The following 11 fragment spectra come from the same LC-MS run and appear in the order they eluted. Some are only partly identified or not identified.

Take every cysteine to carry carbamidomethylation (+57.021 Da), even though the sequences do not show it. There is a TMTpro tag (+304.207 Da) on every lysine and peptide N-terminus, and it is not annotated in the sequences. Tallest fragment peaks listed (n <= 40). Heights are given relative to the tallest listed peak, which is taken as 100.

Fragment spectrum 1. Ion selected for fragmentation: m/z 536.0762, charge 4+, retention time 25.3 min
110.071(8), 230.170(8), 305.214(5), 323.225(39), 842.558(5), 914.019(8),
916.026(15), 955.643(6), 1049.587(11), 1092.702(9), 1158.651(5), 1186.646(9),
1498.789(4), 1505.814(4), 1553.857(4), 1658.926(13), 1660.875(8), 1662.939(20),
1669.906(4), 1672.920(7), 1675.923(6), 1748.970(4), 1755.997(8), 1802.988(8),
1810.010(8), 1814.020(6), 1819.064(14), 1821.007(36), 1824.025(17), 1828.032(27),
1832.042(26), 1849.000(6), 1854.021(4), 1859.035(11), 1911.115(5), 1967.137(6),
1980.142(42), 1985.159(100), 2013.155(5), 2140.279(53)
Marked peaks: no ion series assigned
Possible peptides: unassigned

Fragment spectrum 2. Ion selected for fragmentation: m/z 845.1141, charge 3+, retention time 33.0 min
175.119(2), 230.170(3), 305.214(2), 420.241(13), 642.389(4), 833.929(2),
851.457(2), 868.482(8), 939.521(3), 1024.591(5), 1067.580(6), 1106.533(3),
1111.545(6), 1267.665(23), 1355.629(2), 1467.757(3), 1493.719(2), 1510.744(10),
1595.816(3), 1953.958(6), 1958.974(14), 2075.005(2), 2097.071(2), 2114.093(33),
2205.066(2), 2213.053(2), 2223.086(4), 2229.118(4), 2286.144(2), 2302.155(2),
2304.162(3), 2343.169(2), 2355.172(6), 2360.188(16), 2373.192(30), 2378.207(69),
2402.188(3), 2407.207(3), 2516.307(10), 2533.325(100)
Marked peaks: no ion series assigned
Possible peptides: not identified

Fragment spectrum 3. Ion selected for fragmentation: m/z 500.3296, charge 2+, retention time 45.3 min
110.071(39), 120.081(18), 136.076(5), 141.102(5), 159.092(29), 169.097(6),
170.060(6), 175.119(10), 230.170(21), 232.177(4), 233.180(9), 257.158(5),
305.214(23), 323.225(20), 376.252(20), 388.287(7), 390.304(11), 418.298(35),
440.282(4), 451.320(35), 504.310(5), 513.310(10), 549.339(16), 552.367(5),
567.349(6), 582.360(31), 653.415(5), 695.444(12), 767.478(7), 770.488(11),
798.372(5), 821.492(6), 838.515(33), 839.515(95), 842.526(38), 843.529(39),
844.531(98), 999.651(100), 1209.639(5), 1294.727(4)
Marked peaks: no ion series assigned
Possible peptides: no reliable match

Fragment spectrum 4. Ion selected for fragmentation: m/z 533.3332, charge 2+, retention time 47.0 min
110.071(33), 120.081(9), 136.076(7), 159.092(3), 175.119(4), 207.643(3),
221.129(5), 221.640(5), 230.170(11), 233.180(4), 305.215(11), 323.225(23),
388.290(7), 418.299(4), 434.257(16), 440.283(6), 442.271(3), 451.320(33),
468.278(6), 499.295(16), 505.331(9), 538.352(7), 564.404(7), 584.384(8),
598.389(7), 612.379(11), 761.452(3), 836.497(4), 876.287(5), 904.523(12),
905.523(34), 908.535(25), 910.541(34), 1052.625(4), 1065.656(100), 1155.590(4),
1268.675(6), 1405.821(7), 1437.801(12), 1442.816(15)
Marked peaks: no ion series assigned
Possible peptides: unidentified

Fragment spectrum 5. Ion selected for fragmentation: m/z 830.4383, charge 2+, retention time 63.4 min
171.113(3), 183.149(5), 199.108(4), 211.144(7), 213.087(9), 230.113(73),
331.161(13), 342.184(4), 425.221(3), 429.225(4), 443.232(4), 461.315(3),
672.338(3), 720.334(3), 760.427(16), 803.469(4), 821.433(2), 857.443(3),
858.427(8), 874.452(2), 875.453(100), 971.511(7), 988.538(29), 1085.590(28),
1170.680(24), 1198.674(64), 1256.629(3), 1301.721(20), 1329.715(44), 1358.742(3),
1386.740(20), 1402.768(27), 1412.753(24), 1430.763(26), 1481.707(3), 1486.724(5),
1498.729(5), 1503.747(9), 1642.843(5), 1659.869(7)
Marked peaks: no ion series assigned
Possible peptides: no reliable match

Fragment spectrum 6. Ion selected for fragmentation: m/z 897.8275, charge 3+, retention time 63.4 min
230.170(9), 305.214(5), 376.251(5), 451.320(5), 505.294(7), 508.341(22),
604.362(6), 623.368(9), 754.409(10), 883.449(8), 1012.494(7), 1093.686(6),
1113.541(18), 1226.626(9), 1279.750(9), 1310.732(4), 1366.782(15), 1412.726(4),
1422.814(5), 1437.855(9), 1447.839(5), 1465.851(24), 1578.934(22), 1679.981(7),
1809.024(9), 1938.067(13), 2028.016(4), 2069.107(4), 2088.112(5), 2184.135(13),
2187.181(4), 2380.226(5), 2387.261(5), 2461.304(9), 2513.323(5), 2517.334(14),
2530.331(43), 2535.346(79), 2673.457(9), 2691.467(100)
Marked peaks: 451.320 is y1 +K, 508.341 is y2 +G, 376.251 is b1 +A, 505.294 is b2 +E, 604.362 is b3 +V, 1093.686 is b5 +GK, 1279.750 is b7 +GE, 1366.782 is b8 +S, 1465.851 is b9 +V, 1578.934 is b10 +I, 1679.981 is b11 +T, 1809.024 is b12 +E, 1938.067 is b13 +E, 2069.107 is b14 +M, 1447.839 is b9-H2O, 1437.855 is a9, 305.214 is intact tag
Possible peptides: {"AEVGKGESVITEEMNGK via the M+1 peak": "90%"}

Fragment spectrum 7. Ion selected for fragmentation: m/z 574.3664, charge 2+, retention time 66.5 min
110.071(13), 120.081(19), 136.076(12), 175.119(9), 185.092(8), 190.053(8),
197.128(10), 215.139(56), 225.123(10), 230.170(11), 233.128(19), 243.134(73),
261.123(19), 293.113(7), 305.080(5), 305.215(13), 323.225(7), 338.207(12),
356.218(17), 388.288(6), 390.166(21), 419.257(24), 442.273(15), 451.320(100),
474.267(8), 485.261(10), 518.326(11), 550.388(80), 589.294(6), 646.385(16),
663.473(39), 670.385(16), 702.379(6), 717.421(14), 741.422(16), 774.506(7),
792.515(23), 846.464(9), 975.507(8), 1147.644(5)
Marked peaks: no ion series assigned
Possible peptides: no reliable match

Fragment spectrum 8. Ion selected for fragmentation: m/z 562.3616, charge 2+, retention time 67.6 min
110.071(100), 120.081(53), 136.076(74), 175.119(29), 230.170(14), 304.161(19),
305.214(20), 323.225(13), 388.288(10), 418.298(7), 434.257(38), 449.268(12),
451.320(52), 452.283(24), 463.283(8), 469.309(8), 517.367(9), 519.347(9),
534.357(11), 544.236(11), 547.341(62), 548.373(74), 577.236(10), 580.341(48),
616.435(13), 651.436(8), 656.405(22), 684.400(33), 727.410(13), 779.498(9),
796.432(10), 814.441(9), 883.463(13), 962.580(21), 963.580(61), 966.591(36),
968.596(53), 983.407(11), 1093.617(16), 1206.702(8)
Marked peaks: 175.119 is y1 +R, 517.367 is b2 +VI, 616.435 is b3 +V, 779.498 is b4 +Y, 136.076 is Y immonium, 305.214 is intact tag
Possible peptides: {"VIVYLGR": "35%"}

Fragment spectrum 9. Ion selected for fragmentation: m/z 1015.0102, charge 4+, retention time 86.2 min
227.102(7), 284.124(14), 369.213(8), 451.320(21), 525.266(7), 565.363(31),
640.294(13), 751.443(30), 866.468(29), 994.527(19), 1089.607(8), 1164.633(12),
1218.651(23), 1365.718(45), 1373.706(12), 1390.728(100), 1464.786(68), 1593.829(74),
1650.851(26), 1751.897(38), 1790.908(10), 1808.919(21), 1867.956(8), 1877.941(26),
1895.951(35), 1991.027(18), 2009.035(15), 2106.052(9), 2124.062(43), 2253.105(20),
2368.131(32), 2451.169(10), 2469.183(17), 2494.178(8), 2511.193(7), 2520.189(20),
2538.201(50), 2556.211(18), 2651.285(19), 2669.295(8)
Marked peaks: no ion series assigned
Possible peptides: no peptide assigned

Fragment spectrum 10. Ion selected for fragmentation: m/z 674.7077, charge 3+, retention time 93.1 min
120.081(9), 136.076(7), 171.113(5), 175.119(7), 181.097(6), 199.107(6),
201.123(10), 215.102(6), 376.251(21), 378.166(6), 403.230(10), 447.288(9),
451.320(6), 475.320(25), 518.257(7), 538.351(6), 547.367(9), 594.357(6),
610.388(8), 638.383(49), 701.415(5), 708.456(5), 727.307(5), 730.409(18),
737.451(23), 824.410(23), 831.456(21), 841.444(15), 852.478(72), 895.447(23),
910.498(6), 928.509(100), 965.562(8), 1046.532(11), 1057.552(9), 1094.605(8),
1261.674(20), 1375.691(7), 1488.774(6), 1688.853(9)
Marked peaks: no ion series assigned
Possible peptides: not identified

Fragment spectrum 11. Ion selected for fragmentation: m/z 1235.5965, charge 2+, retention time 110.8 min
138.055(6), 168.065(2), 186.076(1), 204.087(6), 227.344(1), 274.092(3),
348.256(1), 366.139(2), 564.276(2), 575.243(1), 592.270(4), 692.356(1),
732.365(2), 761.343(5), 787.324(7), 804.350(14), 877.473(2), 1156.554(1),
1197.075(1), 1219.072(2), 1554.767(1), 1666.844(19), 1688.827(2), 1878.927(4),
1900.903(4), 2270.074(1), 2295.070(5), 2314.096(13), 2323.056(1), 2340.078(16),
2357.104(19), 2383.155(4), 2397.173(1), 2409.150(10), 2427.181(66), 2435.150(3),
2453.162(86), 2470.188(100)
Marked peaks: no ion series assigned
Possible peptides: not identified

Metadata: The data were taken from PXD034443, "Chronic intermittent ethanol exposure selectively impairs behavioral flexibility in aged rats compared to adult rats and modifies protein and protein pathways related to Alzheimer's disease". The analysed material came from Rattus norvegicus. Proteins were subjected to digestion with trypsin. The data come from Q Exactive HF.